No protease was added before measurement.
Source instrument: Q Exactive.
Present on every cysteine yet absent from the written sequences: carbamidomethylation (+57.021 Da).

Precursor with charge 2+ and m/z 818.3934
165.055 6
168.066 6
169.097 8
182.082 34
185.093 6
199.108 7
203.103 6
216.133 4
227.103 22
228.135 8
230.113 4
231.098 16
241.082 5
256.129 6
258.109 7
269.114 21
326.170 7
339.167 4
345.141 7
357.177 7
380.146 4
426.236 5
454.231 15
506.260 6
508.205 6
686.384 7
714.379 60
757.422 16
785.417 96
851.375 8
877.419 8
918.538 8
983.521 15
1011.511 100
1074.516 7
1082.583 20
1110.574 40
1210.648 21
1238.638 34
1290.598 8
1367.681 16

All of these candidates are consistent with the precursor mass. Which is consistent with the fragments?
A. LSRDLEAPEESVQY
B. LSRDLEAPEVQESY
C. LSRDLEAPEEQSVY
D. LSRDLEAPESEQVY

It's B: LSRDLEAPEVQESY. Matched b and y ion counts: 6 for A, 10 for B, 6 for C and 6 for D.

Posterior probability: 0.90
Peak annotations: 169.10: int. AP; 182.08: y1; 199.11: int. PE-CO; 227.10: int. PE; 228.14: int. VQ; 230.11: int. QE-CO; 258.11: int. QE; 269.11: y2; 326.17: int. PEV; 339.17: int. EVQ-H2O; 345.14: int. QES; 357.18: int. EVQ; 380.15: y3-H2O; 454.23: int. PEVQ; 506.26: b9++; 508.21: y4-H2O; 686.38: a6; 714.38: b6; 757.42: a7; 785.42: b7; 851.38: y7; 983.52: a9; 1011.51: b9; 1082.58: a10; 1110.57: b10; 1210.65: a11; 1238.64: b11; 1367.68: b12